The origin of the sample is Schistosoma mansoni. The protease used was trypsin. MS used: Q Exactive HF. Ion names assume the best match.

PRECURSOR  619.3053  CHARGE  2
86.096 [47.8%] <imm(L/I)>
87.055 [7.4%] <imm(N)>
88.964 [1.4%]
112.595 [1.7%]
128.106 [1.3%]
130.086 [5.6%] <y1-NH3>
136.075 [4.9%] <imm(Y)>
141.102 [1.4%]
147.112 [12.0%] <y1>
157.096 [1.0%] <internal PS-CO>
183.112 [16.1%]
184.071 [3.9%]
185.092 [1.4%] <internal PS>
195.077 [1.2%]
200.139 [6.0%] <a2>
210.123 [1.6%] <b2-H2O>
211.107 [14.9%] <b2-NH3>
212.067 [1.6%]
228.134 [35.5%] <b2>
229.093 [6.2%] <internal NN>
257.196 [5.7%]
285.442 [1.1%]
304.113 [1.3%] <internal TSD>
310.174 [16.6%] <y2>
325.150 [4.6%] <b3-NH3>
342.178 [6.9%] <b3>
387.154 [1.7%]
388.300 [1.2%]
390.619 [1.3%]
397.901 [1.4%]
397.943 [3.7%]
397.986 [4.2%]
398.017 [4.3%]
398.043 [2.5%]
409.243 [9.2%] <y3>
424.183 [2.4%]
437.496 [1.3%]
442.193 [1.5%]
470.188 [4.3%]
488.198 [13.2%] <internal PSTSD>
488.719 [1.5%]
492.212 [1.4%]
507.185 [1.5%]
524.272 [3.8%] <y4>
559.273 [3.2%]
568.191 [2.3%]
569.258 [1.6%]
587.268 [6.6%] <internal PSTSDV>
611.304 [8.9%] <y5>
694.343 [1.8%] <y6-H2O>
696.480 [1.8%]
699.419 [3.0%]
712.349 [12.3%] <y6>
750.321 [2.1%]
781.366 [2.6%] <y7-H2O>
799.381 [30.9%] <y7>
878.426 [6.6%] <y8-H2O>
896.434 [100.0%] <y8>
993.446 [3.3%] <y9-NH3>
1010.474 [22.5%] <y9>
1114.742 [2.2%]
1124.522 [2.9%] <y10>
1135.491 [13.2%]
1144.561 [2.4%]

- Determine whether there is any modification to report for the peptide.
  No modifications to list.

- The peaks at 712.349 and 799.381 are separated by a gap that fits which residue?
  Gap 87.032: serine (S), residue mass 87.032.

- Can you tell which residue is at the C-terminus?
  Lysine (K)

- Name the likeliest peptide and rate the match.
  LNNPSTSDVYK
Probability correct: 0.99

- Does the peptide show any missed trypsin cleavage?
  No, none.